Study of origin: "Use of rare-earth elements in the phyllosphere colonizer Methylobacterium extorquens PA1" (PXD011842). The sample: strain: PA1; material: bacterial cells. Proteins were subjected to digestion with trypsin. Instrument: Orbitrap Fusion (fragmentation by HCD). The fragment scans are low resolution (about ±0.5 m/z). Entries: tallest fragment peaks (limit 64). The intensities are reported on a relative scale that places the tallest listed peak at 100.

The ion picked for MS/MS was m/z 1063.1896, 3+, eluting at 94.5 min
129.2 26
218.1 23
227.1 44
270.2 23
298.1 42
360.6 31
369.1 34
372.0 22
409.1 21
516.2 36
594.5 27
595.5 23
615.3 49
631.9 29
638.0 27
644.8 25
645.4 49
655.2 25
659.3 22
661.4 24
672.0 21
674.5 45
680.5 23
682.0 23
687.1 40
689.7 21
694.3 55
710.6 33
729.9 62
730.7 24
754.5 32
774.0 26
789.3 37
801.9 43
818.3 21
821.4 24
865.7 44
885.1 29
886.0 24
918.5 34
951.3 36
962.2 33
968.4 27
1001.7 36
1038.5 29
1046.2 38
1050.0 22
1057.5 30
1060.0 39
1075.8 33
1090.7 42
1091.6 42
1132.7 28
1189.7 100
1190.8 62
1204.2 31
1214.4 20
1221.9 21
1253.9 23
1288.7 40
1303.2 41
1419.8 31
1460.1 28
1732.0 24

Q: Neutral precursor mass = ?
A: 3186.547 Da; that is (m/z − 1.00728) times 3.

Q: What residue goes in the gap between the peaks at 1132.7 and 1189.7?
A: The gap comes to 57.0. The residue that fits is glycine (G), residue mass 57.0.

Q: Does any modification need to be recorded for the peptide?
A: No modifications to list.

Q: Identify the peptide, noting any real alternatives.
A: GLVEGKYDDLPEAAFYMVGTIEDAQEKAK
Estimated probability: 0.99

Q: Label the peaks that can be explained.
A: [(218.1, "y2"), (674.5, "y6"), (918.5, "y8"), (1132.7, "y10"), (1189.7, "y11"), (1288.7, "y12"), (1419.8, "y13"), (710.6, "y13++"), (865.7, "y15++"), (1460.1, "y26++"), (270.2, "b3"), (1090.7, "b10"), (594.5, "b11++"), (729.9, "b14++"), (885.1, "b16++"), (129.2, "y1-H2O"), (1057.5, "p-H2O+++"), (1190.8, "y11 isotope")]